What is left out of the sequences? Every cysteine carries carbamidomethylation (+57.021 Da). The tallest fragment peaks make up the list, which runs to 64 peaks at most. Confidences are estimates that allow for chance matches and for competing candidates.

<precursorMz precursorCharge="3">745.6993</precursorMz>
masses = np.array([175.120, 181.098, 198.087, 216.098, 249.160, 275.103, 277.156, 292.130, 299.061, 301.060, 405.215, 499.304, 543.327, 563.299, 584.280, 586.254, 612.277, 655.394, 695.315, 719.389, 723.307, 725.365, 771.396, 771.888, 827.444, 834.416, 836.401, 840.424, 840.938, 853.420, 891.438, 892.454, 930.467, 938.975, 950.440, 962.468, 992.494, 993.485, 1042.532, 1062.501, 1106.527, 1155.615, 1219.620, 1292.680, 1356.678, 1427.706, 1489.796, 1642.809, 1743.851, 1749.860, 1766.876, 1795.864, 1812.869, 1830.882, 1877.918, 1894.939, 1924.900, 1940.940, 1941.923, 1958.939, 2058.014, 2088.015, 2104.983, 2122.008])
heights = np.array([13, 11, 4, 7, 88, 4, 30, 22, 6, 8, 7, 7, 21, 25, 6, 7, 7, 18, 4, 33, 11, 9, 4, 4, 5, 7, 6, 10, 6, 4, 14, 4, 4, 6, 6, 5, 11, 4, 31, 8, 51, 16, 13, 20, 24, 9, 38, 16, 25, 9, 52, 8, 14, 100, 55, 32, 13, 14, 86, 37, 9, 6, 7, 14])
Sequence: IYQSTTNAHINTGDGVGM[+15.9949]AIR - 0.99
Chemical formula: C93H151N29O33S
Monoisotopic mass: 2234.0750 Da
Bond coverage: 15 of 20
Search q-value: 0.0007
Precursor neutral mass: 2234.076 Da
Matched peaks: 175.120 y_1, 198.087 internal-QS-H2O, 216.098 internal-QS, 249.160 a_2, 277.156 b_2, 292.130 internal-YQ, 405.215 b_3, 499.304 y_5-CH4SO, 563.299 y_5, 655.394 y_7-CH4SO, 719.389 y_7, 827.444 y_9-CH4SO, 834.416 y_8, 891.438 y_9, 992.494 y_10, 1042.532 y_11-CH4SO, 1106.527 y_11, 1155.615 y_12-CH4SO, 1219.620 y_12, 1292.680 y_13-CH4SO, 1356.678 y_13, 1427.706 y_14, 1642.809 y_16, 1743.851 y_17, 1766.876 y_18-CH4SO, 1812.869 y_18-H2O, 1830.882 y_18, 1894.939 y_19-CH4SO, 1940.940 y_19-H2O, 1941.923 y_19-NH3, 1958.939 y_19, 2058.014 y_20-CH4SO, 2104.983 y_20-NH3, 2122.008 y_20

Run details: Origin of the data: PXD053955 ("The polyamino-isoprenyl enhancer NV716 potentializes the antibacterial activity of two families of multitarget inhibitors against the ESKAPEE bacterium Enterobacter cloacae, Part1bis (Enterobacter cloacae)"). The biological source of the sample is Enterobacter cloacae. Conditions of this sample: strain: ATCC 23355; material: cell lysate; extract: streptavidin enrichment of click-labelled proteins. The proteins had been digested by trypsin. Instrument: Q Exactive Plus. Processing: isotope clusters collapsed and converted to charge 1; other peaks left as measured.